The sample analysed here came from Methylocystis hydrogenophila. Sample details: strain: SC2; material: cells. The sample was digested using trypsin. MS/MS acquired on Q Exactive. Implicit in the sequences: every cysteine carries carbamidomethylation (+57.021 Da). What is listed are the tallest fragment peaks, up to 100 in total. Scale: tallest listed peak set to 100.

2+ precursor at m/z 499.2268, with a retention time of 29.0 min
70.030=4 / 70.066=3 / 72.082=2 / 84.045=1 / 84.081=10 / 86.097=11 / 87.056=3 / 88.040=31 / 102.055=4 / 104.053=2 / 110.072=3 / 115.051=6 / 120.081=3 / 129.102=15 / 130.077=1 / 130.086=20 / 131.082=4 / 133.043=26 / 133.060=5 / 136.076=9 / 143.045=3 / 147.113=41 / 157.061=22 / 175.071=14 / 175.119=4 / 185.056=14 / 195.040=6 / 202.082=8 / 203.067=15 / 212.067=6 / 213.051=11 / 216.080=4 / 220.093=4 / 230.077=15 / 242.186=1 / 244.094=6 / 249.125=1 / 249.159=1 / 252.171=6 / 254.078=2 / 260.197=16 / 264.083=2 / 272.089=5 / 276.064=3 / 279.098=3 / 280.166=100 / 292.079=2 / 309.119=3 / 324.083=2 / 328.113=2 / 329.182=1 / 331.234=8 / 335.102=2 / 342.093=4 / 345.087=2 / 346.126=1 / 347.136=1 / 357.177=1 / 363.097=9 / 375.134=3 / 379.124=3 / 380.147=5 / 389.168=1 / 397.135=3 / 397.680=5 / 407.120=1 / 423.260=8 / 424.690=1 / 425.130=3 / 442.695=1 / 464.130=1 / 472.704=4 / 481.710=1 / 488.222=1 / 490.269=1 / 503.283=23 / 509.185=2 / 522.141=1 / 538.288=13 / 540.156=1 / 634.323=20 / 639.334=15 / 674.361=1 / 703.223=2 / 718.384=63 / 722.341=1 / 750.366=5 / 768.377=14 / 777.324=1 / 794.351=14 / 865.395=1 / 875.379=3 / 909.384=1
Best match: DNETDYIK (99%)
Mods: none | Calculated monoisotopic mass: 996.4400 Da | Matched intensity: 36% | Backbone bonds with an ion: 6 of 7 | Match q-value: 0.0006 | Neutral mass: 996.439 Da | Residues whose order the peaks leave open: D1-N2
Ions assigned: 147.113 y1+, 260.197 y2+, 423.260 y3+, 538.288 y4+, 639.334 y5+, 768.377 y6+, 230.077 b2+, 129.102 y1-H2O+, 130.086 y1-NH3+, 242.186 y2-H2O+, 750.366 y6-H2O+, 865.395 y7-NH3+, 212.067 b2-H2O+, 213.051 b2-NH3+, 342.093 b3-NH3+, 88.040 a1+, 202.082 a2+, 328.113 internal ETD-H2O, 346.126 internal ETD, 380.147 internal TDY, 509.185 internal ETDY, 84.045 imm(E-H2O), 84.081 imm(K-NH3), 86.097 imm(L/I), 87.056 imm(N), 102.055 imm(E), 136.076 imm(Y)